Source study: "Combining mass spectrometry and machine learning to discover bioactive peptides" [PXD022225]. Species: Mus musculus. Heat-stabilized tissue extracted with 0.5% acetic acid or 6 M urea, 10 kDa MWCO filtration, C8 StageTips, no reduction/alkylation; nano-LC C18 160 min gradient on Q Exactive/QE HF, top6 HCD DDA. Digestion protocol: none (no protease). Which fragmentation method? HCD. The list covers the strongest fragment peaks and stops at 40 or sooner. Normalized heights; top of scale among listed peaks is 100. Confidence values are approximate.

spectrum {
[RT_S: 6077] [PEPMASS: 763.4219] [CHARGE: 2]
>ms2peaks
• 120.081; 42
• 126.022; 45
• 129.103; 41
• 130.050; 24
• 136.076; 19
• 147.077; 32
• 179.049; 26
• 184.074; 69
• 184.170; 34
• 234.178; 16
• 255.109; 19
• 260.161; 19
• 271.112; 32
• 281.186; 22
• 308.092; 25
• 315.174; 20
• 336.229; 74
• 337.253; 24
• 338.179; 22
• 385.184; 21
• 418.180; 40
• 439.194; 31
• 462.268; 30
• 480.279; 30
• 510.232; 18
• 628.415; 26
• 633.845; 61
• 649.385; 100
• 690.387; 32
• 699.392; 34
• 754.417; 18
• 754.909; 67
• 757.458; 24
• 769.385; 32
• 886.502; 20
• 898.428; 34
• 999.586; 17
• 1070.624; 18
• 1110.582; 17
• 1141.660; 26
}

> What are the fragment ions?
147.077 y1, 260.161 y2, 628.415 y5, 757.458 y6, 886.502 y7, 999.586 y8, 1070.624 y9, 1141.660 y10, 649.385 y11++, 385.184 b3, 769.385 b7, 898.428 b8, 1110.582 b10, 633.845 b11++, 690.387 b12++, 130.050 y1-NH3, 439.194 b4-NH3, 510.232 b5-NH3, 754.417 p-H2O++, 754.909 p-NH3++

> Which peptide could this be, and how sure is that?
(+42.01)-ADRAALEELVRLQ
Confidence: 0.99

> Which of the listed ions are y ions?
y1, y2, y5, y6, y7, y8, y9, y10 and y11.